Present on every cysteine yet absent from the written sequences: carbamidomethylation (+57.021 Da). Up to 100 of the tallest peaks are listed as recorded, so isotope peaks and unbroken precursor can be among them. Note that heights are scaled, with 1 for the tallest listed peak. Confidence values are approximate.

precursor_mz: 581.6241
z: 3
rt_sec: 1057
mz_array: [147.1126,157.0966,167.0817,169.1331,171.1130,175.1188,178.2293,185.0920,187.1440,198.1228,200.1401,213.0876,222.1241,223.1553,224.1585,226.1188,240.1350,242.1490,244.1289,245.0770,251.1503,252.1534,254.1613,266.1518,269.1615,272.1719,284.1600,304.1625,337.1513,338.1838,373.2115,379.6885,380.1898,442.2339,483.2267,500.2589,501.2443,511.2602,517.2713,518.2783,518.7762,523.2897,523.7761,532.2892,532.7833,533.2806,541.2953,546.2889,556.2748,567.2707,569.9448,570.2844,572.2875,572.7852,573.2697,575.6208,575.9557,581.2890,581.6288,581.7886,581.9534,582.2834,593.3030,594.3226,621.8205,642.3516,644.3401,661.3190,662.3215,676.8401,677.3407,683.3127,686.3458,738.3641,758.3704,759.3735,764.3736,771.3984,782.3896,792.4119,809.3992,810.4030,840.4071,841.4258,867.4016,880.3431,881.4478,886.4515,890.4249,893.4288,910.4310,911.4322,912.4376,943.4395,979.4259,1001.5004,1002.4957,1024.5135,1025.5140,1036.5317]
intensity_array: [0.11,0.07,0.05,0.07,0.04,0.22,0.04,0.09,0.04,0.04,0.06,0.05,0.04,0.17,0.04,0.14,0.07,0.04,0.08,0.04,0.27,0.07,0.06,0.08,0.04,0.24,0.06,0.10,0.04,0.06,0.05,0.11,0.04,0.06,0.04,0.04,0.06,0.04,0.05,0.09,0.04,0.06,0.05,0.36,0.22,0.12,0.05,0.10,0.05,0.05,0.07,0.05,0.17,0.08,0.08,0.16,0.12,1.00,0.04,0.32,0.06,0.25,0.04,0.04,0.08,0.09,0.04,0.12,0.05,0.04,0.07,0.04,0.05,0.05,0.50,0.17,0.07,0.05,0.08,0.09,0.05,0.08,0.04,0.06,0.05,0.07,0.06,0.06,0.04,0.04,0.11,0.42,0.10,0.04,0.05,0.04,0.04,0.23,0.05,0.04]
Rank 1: EDKQLQDKPDLEER - firm, 99%
Modified residues: none | Molecular formula: C72H119N21O29 | Calculated monoisotopic mass: 1741.8483 Da | Error: +1.3 ppm | Share of listed intensity explained: 22% | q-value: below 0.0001 | Measured neutral mass: 1741.850 Da | Order not shown by the fragments: E1-D2, K3-Q4, L5-Q6, D7-K8, L11-E12
Interpreted peaks:
175.12  y1
245.08  b2
304.16  y2
379.69  y6²⁺
380.19  y6²⁺ isotope
483.23  b4-H2O
501.24  y8²⁺
546.29  y4
556.27  y9-H2O²⁺
575.62  parent-H2O³⁺
575.96  parent-H2O³⁺ isotope
581.63  parent³⁺
621.82  y10²⁺
661.32  y5
662.32  y5 isotope
676.84  y11-H2O²⁺
677.34  y11-NH3²⁺
758.37  y6
759.37  y6 isotope
1001.50  y8
1002.50  y8 isotope

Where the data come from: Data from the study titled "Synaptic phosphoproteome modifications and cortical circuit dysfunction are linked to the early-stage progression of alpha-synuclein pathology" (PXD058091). Source species: Mus musculus. Cortex homogenized in ammonium bicarbonate with inhibitors, acetone precipitated, reduced/alkylated (iodoethanol), barocycler trypsin digestion, C18 desalting, PolyMAC phosphopeptide enrichment; nanoLC C18 160-min gradient, Orbitrap Fusion Lumos DDA HCD. Sample conditions: strain: C57; material: sensorimotor cortex homogenate; treatment: alpha-synuclein preformed fibrils; time: 3 months post-injection; extract: phosphopeptide enrichment (PolyMAC). The peptides come from proteins digested with trypsin. Fragmentation was carried out by HCD, with Orbitrap Fusion Lumos as the instrument.